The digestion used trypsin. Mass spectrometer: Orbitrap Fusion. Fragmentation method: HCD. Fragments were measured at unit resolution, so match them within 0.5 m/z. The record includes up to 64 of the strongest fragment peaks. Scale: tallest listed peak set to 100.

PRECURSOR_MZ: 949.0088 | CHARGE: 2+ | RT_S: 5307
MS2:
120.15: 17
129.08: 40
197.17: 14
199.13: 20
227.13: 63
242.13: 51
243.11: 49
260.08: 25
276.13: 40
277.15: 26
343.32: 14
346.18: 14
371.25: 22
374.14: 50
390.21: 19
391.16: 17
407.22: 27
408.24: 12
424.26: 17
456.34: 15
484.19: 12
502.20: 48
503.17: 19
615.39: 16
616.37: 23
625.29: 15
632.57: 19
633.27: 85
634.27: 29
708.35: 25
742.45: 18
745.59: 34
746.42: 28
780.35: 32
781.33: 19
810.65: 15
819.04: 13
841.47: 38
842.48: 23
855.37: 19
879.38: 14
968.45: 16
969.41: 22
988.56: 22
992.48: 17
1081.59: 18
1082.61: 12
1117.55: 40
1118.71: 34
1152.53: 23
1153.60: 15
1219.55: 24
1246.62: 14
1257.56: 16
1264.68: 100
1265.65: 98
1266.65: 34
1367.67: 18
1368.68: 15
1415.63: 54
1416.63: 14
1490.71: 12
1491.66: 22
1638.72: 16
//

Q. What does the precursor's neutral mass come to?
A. The value is 1896.003 Da, the product of (m/z − 1.00728) and 2.

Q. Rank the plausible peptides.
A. KLTGKDVVFEFPEFQL
Reliability: 99%
Competing matches: none in contention

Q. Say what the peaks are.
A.
y2: 260.08
y3: 407.22
y5: 633.27
y6: 780.35
b2: 242.13
b3: 343.32
b7: 742.45
b8: 841.47
b9: 988.56
b10: 1117.55
b11: 1264.68
b13: 1490.71
y3-NH3: 390.21
y14-NH3: 1638.72
b6-H2O: 625.29
b11-H2O: 1246.62
a6: 615.39
imm F: 120.15
y5 13C: 634.27
y6 13C: 781.33
b8 13C: 842.48
b10 13C: 1118.71
b11 13C: 1265.65